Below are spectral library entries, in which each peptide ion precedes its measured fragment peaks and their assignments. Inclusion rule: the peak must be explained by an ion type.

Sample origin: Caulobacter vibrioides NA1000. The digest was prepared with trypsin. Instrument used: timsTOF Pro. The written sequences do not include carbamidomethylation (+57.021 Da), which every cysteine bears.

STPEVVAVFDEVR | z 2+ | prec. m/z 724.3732
630.337/9999 <y11^2+>,
835.424/6152 <y7>,
665.325/4692 <y5>,
934.504/4286 <y8>,
326.168/2132 <PEV internal>,
496.243/2006 <b5-H2O>,
425.240/1989 <PEVV internal>,
764.394/1689 <y6>,
514.248/1482 <b5>,
518.254/1303 <y4>,
595.314/1208 <b6-H2O>,
496.277/1198 <PEVVA internal>,
1259.657/1066 <y11>,
621.330/760 <y11-H2O^2+>,
783.424/686 <b8>,
1033.563/575 <y9>,
227.104/570 <PE internal>,
274.192/380 <y2>,
1162.628/354 <y10>,
818.396/306 <y7-NH3>,
765.409/285 <b8-H2O>,
415.179/253 <b4>
Reliability: almost certain